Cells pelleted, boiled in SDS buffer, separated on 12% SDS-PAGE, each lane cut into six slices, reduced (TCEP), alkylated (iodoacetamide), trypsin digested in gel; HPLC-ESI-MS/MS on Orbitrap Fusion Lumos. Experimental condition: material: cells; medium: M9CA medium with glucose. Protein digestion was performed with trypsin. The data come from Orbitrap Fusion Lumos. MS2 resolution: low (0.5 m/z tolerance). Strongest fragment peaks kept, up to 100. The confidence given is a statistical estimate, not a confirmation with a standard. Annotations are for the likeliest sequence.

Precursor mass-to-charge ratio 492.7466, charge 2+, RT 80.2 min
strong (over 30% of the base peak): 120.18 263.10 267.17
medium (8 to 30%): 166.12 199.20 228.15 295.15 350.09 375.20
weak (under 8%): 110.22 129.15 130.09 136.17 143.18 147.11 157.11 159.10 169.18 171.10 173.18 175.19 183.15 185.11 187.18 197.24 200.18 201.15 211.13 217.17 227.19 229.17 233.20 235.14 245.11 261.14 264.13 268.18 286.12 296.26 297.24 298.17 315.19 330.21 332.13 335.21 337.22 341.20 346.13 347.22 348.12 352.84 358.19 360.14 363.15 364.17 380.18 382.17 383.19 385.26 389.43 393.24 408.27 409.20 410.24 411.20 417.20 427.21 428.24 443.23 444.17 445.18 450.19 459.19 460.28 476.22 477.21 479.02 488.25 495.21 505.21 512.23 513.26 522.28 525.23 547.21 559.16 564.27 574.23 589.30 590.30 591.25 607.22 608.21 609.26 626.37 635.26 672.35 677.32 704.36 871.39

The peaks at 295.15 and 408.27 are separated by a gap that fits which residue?
The interval measures 113.12 and matches leucine or isoleucine (L/I), residue mass 113.08.

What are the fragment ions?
[(166.12, "y1"), (263.10, "y2"), (350.09, "y3"), (295.15, "b2"), (408.27, "b3"), (522.28, "b4"), (245.11, "y2-H2O"), (332.13, "y3-H2O"), (445.18, "y4-H2O"), (672.35, "y6-H2O"), (505.21, "b4-NH3"), (267.17, "a2")]

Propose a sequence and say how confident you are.
FFLNLSPM[Oxidation]
P(correct): 99%

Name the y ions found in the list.
y1, y2 and y3.

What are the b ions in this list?
b2, b3 and b4.

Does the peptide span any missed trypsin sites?
Count: 0.